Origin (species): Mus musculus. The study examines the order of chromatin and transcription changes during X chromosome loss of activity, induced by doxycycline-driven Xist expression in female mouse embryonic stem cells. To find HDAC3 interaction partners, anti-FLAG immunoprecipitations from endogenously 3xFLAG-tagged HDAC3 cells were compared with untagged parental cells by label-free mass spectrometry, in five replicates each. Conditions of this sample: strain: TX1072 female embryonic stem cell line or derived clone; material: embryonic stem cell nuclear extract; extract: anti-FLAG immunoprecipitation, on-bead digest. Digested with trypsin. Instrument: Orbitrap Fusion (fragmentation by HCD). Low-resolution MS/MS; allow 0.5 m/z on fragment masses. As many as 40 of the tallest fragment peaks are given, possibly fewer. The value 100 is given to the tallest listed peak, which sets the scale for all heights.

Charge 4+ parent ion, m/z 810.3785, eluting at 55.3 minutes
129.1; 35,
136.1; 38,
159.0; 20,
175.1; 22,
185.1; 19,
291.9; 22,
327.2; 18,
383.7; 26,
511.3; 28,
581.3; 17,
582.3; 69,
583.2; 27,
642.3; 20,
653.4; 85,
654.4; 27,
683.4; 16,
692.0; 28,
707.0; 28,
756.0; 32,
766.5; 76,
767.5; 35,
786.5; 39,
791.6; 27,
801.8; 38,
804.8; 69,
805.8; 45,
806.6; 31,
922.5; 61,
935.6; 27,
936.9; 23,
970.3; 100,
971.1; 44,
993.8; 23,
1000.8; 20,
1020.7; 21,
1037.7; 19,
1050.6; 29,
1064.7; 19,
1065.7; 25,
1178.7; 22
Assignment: QMYQQQQEEYKDWASSSAQGVIAAAQHR
Est. probability: 0.90
Other possibilities: none close
Modified residues: none
Chemical formula: C138H208N42O47S
Precursor error: -1.5 ppm
Matched intensity: 49%
Source protein: Transcription factor 20 (Tcf20, Q9EPQ8)
Measured neutral mass: 3237.485 Da
Marked peaks: 136.1 (Y immonium) | 159.0 (W immonium) | 175.1 (y_1) | 291.9 (y_5 2+) | 327.2 (y_6 2+) | 383.7 (y_7 2+) | 511.3 (y_4) | 582.3 (y_5) | 583.2 (y_5 isotope) | 653.4 (y_6) | 654.4 (y_6 isotope) | 692.0 (y_14 2+) | 766.5 (y_7) | 767.5 (y_7 isotope) | 922.5 (y_9) | 993.8 (y_26 3+) | 1037.7 (y_27 3+) | 1050.6 (y_10) | 1178.7 (b_20-H2O 2+)